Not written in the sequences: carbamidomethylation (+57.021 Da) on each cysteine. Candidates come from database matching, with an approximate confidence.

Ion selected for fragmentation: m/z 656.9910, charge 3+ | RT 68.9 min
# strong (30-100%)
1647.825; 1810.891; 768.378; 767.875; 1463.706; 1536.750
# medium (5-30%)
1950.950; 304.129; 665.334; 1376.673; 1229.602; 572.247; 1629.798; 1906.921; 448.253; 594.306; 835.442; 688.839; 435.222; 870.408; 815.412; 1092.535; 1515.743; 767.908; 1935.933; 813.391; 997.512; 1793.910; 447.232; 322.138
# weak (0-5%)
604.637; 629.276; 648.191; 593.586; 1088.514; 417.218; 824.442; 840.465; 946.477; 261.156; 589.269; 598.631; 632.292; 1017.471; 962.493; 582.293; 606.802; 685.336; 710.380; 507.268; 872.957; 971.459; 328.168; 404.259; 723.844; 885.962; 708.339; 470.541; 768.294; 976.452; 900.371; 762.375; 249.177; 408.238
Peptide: GTYLASFHEQGIAFWGGK [99%]
Theoretical neutral mass: 1967.9530 Da | Precursor error: -0.9 ppm | Explained intensity: 68% | Backbone bonds with an ion: 12 of 17
Fragment matches: y3 (261.156) | b3-H2O (304.129) | b3 (322.138) | b4-H2O (417.218) | b4 (435.222) | y4 (447.232) | y5 (594.306) | y6 (665.334) | y12²⁺ (688.839) | y13-NH3²⁺ (723.844) | y14²⁺ (767.875) | y14²⁺ iso1 (768.378) | y15-H2O²⁺ (815.412) | y8 (835.442) | y9-NH3 (946.477) | y10 (1092.535) | y11 (1229.602) | y12 (1376.673) | y13 (1463.706) | y15-H2O (1629.798) | y15 (1647.825) | y16 (1810.891)

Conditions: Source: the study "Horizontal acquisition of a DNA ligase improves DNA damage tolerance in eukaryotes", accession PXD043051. Sample species: Adineta vaga. Experimental condition: material: whole animal soluble protein extract. The proteins were cleaved with trypsin. Mass spectrometer: timsTOF Pro.